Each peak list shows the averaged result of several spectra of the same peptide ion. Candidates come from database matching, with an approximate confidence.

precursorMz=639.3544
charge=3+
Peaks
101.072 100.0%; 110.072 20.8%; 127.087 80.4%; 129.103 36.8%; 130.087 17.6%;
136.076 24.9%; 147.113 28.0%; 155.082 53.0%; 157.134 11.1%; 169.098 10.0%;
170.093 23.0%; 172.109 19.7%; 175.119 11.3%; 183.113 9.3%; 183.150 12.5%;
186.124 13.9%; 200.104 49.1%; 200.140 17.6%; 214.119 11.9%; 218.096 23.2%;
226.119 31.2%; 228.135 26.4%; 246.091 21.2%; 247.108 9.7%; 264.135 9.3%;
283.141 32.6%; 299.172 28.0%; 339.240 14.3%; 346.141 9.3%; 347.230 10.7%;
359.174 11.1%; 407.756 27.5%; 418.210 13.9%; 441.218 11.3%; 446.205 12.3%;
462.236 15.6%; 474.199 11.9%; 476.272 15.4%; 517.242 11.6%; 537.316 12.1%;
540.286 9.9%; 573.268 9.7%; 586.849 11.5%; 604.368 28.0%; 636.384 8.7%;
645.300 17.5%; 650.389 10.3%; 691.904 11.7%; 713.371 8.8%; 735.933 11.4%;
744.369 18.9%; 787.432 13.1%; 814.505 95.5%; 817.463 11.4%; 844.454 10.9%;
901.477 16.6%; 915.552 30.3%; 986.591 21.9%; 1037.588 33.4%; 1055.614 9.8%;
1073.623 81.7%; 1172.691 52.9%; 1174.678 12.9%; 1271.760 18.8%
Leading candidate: GPQYAQVVSATPIKETVK, 99%
PTMs: none
Calculated monoisotopic mass: 1915.0415 Da
Bond coverage: 14 of 17
Protein: Uncharacterized protein YcfJ (ycfJ, P0AB35)
Location: 31-48
Species: Escherichia coli
Order not fixed by the main ion series: G1-P2, P12-I13, T16-V17
Ions assigned: {"147.11": "y1+", "347.23": "y3+", "476.27": "y4+", "604.37": "y5+", "814.51": "y7+", "407.76": "y7++", "915.55": "y8+", "986.59": "y9+", "1073.62": "y10+", "537.32": "y10++", "1172.69": "y11+", "586.85": "y11++", "1271.76": "y12+", "636.38": "y12++", "735.93": "y14++", "817.46": "y15++", "155.08": "b2+", "283.14": "b3+", "446.21": "b4+", "517.24": "b5+", "645.30": "b6+", "744.37": "b7+", "129.10": "y1-H2O+", "130.09": "y1-NH3+", "1055.61": "y10-H2O+", "691.90": "y13-NH3++", "127.09": "a2+", "418.21": "a4+", "172.11": "AQ-CO internal", "200.10": "AQ internal", "200.14": "QV-CO internal", "226.12": "PQ internal", "228.14": "QV internal", "299.17": "AQV internal", "339.24": "PIK internal", "462.24": "YAQV internal", "101.07": "immonium Q", "136.08": "immonium Y"}

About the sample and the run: Species sampled: Escherichia coli. The technique used to fragment the peptides was HCD.